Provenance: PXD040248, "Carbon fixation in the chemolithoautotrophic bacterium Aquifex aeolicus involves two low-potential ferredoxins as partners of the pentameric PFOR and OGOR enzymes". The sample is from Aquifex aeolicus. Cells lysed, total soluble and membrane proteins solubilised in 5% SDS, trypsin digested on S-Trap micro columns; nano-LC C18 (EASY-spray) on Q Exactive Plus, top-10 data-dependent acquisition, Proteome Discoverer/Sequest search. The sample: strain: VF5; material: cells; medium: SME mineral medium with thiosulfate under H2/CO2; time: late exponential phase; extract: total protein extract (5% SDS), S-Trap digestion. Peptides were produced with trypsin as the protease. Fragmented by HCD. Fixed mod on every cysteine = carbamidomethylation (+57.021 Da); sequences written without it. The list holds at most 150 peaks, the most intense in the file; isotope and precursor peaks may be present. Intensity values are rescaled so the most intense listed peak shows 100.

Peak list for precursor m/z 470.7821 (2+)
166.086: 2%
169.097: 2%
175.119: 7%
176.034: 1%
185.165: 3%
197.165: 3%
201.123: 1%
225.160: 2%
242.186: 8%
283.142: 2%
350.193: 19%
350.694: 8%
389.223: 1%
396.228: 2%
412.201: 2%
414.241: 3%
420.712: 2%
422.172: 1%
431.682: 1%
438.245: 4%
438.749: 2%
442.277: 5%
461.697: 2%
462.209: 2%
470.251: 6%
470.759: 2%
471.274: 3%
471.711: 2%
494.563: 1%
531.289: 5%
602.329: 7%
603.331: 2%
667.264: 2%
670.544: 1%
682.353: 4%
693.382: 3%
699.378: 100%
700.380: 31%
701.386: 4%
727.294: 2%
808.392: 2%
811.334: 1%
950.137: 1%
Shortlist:
1. LKPANLER (99%)
Modifications: none; Precursor error: -0.5 ppm; Share of listed intensity explained: 77%; Precursor neutral mass: 939.550 Da
Identified fragments: int(PA) at 169.10; y1 at 175.12; b2-NH3 at 225.16; b2 at 242.19; int(PAN) at 283.14; y6++ at 350.19; y6++ iso1 at 350.69; y7++ at 414.24; y4 at 531.29; y5 at 602.33; y5 iso1 at 603.33; y6-NH3 at 682.35; y6 at 699.38; y6 iso1 at 700.38; y6 iso2 at 701.39